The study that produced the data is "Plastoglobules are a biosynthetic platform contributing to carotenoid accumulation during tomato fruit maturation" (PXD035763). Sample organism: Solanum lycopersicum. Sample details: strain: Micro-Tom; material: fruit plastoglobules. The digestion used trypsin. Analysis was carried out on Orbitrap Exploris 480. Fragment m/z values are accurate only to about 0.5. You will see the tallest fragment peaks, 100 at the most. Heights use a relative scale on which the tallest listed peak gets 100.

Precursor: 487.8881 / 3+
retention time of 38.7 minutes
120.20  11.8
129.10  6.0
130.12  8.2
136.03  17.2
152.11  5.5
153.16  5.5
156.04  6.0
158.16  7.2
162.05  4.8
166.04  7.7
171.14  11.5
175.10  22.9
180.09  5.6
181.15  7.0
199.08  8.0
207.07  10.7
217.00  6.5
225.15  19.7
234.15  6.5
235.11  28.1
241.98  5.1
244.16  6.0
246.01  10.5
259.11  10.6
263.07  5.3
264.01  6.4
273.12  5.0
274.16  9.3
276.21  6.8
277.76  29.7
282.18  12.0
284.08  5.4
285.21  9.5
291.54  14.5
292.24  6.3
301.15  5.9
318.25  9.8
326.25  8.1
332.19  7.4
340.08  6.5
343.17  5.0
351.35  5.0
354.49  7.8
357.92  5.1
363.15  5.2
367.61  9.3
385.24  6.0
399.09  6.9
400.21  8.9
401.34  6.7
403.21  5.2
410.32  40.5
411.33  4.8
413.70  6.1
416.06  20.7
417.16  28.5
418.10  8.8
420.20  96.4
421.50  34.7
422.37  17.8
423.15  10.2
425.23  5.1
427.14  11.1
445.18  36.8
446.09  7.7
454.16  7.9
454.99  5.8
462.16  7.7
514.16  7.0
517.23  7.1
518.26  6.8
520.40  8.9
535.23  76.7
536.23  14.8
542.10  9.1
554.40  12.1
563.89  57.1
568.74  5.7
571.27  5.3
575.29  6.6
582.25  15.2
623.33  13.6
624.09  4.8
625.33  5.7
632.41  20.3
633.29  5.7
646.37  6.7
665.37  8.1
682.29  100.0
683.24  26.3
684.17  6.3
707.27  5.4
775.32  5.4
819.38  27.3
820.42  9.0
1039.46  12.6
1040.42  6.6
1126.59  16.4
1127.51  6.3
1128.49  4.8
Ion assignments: 175.10: y1 +R | 276.21: y2 +T | 363.15: y3 +S | 420.20: y4 +G | 535.23: y5 +D | 682.29: y6 +F | 819.38: y7 +H | 410.32: y7²⁺ | 1039.46: y9 +GY | 520.40: y9²⁺ | 1126.59: y10 +S | 563.89: y10²⁺ | 632.41: y11²⁺ +H | 199.08: b2 +TP | 259.11: y2-NH3 | 403.21: y4-NH3 | 517.23: y5-H2O | 623.33: y11-H2O²⁺ | 181.15: b2-H2O | 462.16: b5-H2O | 171.14: a2 | 120.20: F immonium | 136.03: Y immonium | 536.23: y5 13C | 683.24: y6 13C | 820.42: y7 13C | 1040.42: y9 13C | 1127.51: y10 13C
Rank 1: TPHSGYHFDGSTR
ID confidence: 99%
Mods: none
Calculated monoisotopic mass: 1460.6433 Da
Precursor mass error: -0.6 ppm
Matched intensity: 49%
Bonds covered: 10 of 12
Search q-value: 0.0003
From protein: Tocopherol cyclase (LOC101263925, A0A3Q7HS19)
Protein positions: 87-99
Stretches of unproven order: T1-P2, G5-Y6